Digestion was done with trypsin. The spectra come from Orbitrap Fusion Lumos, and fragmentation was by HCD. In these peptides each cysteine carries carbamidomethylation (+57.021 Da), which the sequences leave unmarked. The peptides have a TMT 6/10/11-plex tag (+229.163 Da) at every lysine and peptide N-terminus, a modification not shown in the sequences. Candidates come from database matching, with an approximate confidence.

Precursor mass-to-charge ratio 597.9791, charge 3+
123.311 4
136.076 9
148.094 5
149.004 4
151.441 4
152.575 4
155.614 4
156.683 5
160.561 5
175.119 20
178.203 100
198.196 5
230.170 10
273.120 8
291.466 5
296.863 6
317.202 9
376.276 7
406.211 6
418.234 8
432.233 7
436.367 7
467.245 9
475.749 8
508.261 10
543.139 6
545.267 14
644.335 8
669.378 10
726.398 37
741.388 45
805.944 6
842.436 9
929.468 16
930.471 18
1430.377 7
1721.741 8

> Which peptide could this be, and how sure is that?
SPPASGHSTPVGPTDR (99%)

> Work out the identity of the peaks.
y7 = 741.388; b6 = 726.398; y1 = 175.119; y9+i = 930.471; y9 = 929.468; y5 = 545.267; b5 = 669.378; tag ion = 230.170; y8 = 842.436; b1 = 317.202; y6 = 644.335; b8^2 = 475.749; y2-17 = 273.120; b7^2 = 432.233

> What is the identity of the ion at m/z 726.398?
That peak, m/z 726.398, is b6: the first 6 residues (SPPASG), charge 1+.